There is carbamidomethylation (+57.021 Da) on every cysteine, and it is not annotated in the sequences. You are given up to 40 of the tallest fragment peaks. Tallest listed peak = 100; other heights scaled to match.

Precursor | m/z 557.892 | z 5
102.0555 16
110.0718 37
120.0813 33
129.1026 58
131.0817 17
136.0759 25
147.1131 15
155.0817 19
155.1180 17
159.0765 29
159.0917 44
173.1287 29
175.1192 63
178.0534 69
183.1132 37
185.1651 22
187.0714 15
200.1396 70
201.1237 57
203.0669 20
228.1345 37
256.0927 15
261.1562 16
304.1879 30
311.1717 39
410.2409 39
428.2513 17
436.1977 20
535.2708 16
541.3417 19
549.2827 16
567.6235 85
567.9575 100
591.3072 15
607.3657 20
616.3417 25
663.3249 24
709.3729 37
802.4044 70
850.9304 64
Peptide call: NLTVILSDASAPGEGEHKIMDYIRR
Estimated confidence: 0.90
Mods: none
Calculated monoisotopic mass: 2784.4229 Da
Protein: 5'-3' exoribonuclease 2 (XRN2, Q9H0D6)
Organism: Homo sapiens
Observed mass: 2784.424 Da
Order taken from the database: N1-L2, T3-V4, I5-S10, G13-E14, G15-E16, H17-D21, Y22-R24
Assigned peaks: 102.0555: Imm-E; 110.0718: Imm-H; 131.0817: internal AS-CO; 136.0759: Imm-Y; 155.0817: internal PG; 159.0765: internal AS; 173.1287: internal TV-CO; 175.1192: y1; 183.1132: internal TV-H2O; 187.0714: internal DA; 200.1396: a2; 201.1237: internal TV; 203.0669: internal SD; 228.1345: b2; 304.1879: y4++; 311.1717: b3-H2O; 410.2409: b4-H2O; 428.2513: b4; 535.2708: y13+++; 567.6235: y14+++; 567.9575: y14+++ iso1; 591.3072: y15+++; 607.3657: y4; 616.3417: y9++; 709.3729: y11++; 802.4044: y13++; 850.9304: y14++

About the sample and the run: Sample origin: Homo sapiens. Enzymatic digestion was performed using trypsin. Fragmentation used: HCD.